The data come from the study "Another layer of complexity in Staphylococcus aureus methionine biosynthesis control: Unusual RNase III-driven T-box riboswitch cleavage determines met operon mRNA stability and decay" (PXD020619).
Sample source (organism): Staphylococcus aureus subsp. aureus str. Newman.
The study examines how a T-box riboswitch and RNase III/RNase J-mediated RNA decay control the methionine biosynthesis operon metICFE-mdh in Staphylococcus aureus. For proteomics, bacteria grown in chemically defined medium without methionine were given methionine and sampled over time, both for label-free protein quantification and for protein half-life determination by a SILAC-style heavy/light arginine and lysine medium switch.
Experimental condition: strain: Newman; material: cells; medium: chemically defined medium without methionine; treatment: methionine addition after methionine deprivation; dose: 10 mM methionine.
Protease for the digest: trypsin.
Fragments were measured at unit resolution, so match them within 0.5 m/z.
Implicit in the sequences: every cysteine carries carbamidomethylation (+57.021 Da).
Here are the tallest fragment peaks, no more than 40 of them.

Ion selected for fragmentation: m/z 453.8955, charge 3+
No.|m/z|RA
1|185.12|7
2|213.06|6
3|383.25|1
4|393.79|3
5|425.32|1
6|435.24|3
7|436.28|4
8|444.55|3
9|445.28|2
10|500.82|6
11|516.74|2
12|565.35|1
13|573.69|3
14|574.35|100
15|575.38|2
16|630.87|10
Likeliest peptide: VLFVDDHEMVR
Match confidence: very likely
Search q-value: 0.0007; Protein match: Response regulator protein VraR (vraR, Q7A2Q1); Observed mass: 1358.665 Da; Stretches of unproven order: V4-D5, D6-R11
Ions assigned: 393.79 is y6²⁺, 500.82 is y8²⁺, 630.87 is y10²⁺, 213.06 is b2, 185.12 is a2, 574.35 is b5 or y9²⁺